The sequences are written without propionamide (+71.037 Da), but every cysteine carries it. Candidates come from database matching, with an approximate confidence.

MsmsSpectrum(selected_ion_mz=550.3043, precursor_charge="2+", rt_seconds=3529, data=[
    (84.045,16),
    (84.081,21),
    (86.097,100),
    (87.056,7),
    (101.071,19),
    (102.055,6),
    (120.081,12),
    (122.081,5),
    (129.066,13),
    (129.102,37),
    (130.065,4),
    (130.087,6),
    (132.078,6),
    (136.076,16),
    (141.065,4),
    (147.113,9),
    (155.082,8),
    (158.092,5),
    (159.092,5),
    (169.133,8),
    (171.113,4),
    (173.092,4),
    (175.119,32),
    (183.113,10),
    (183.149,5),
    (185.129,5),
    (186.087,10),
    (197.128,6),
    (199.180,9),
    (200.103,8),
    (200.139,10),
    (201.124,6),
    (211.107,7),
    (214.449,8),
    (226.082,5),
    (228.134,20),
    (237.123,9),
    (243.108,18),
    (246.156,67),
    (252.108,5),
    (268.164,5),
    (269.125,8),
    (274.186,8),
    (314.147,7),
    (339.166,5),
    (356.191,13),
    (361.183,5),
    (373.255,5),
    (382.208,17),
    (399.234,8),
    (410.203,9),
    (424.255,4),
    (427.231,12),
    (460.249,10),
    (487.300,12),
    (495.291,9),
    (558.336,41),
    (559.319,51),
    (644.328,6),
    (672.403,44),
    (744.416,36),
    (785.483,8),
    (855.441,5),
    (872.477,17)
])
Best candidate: INQWANVVR, probability 99%
Mods: none
Formula: C49H78N16O13
Calculated mass: 1098.5934 Da
Matched intensity: 40%
Backbone bonds with an ion: 7 of 8
Source protein: Proline--tRNA ligase (PANT1444_LOCUS19034, A0A7S0I0Y2)
Order not fixed by the main ion series: I1-N2
Assignments:
mz,ion
84.045,imm Q-NH3
86.097,imm L/I
87.056,imm N
101.071,imm Q
158.092,y1-NH3
159.092,imm W
175.119,y1
200.139,a2
211.107,b2-NH3
228.134,b2
274.186,y2
339.166,b3-NH3
356.191,b3
373.255,y3
487.300,y4
558.336,y5
744.416,y6
855.441,y7-NH3
872.477,y7

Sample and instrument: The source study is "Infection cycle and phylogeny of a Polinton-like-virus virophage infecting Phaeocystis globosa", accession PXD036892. Experimental condition: method: Q Exactive HF. Proteolysis: trypsin. The spectra were recorded with HCD fragmentation.